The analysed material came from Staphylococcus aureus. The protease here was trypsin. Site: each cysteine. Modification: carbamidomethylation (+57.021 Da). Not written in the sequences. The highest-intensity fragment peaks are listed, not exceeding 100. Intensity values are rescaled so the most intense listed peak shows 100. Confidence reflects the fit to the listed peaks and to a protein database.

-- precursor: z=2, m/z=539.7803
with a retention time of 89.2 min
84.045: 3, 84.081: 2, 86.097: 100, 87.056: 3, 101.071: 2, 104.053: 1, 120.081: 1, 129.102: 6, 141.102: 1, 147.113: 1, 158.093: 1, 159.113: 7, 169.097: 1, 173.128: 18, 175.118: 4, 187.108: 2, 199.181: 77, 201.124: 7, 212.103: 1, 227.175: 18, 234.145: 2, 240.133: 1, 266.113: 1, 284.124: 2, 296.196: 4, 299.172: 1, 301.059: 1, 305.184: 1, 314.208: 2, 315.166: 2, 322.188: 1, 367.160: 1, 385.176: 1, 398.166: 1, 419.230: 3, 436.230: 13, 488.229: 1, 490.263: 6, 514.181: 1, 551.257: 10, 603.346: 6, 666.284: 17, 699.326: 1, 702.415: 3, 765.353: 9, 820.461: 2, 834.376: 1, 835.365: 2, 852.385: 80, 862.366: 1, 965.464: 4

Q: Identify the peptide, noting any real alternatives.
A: LISVDDNFR
Probability: 99%

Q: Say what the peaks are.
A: 86.097 [immonium L/I], 87.056 [immonium N], 120.081 [immonium F], 158.093 [y1-17], 159.113 [SV-28 internal], 169.097 [SV-18 internal], 173.128 [IS-28 internal], 175.118 [y1], 187.108 [SV internal], 199.181 [a2], 201.124 [IS internal], 227.175 [b2], 296.196 [b3-18], 314.208 [b3], 322.188 [y2], 436.230 [y3], 551.257 [y4], 666.284 [y5], 765.353 [y6], 834.376 [y7-18], 835.365 [y7-17], 852.385 [y7], 965.464 [y8]

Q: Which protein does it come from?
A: Signal transduction protein TRAP (traP, Q7A2Q4), residues 87 to 95.